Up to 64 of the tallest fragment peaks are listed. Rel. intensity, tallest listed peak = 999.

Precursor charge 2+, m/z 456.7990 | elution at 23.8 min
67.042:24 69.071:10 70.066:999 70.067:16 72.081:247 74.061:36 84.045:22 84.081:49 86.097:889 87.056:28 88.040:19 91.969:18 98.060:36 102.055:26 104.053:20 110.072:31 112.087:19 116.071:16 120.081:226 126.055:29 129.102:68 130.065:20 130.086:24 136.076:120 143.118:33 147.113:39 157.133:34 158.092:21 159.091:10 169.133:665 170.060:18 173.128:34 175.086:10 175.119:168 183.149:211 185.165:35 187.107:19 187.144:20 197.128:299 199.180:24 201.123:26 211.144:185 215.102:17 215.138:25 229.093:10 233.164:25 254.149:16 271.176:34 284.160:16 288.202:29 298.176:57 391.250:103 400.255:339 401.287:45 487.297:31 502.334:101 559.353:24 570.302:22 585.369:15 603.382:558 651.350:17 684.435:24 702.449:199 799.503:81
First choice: LPVTTLLR
Certainty: very high, 99%
Mass error: +3.3 ppm
Cleavages seen: 7 of 7
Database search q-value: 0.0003
Neutral mass: 911.583 Da
Order taken from the database: none
Peaks accounted for:
imm(P)	70.066
imm(L/I)	86.097
internal-PV-CO	169.133
y5	603.382
y7++	400.255
internal-PV	197.128
imm(V)	72.081
a2	183.149
y6	702.449
b2	211.144
y1	175.119
y7-H2O++	391.250
y4	502.334
y7	799.503
internal-PVT	298.176
y3	401.287
imm(T)	74.061
internal-VT-CO	173.128
y2-NH3	271.176
y2	288.202
internal-VT	201.123
internal-TL	215.138
y6-H2O	684.435
y1-NH3	158.092
internal-TL-CO	187.144
imm(R-NH3)	112.087
y5-H2O	585.369

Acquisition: Enzymatic digestion was performed using trypsin. Precursors were fragmented using HCD; instrument: Q Exactive.